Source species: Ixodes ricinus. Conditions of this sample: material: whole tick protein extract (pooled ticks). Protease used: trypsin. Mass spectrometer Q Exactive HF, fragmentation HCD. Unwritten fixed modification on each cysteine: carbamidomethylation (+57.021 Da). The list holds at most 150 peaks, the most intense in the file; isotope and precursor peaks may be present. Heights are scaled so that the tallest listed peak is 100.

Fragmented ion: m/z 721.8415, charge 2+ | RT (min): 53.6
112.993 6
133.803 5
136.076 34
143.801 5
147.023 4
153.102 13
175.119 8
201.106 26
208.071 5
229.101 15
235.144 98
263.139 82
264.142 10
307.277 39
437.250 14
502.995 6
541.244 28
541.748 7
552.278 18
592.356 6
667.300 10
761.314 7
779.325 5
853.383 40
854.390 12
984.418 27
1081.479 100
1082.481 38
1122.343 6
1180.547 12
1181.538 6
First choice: YVVPMWDDVYR
Chance of being right: 0.99
PTMs: none; Explained intensity: 84%; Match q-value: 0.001; From protein: Putative vitellogenin-2 (A0A6B0VGF6); Organism: Ixodes ricinus
What each peak is:
136.076  imm(Y)
175.119  y1
201.106  int. PM-CO
229.101  int. PM
235.144  a2
263.139  b2
264.142  b2 isotope
437.250  y3
541.244  y8++
541.748  y8++ isotope
552.278  y4
667.300  y5
853.383  y6
854.390  y6 isotope
984.418  y7
1081.479  y8
1082.481  y8 isotope
1180.547  y9